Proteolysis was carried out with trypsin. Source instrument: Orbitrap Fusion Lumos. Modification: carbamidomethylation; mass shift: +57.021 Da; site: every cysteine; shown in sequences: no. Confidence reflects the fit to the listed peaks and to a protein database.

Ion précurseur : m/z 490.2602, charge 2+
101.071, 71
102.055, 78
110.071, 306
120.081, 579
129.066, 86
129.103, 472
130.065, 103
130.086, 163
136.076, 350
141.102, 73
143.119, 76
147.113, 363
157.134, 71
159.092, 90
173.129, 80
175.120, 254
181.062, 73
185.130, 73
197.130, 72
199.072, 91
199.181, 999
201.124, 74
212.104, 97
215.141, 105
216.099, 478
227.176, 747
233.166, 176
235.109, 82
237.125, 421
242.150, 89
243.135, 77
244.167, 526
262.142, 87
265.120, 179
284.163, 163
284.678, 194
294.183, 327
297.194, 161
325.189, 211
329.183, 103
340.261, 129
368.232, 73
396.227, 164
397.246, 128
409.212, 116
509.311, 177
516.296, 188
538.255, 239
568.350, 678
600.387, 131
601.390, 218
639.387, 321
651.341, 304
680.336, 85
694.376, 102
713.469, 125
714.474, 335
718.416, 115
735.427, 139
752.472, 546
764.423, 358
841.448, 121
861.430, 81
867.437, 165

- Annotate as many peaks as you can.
  147.113 -> y1 +K; 294.183 -> y2 +F; 409.212 -> y3 +D; 538.255 -> y4 +E; 651.341 -> y5 +L; 764.423 -> y6 +I; 216.099 -> b2 +TN; 329.183 -> b3 +I; 129.103 -> y1-H2O; 130.086 -> y1-NH3; 861.430 -> y7-NH3; 199.072 -> b2-NH3; 102.055 -> Imm-E; 120.081 -> Imm-F

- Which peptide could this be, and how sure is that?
  TNILEDFK
Confidence: almost certain
Alternative assignments: none close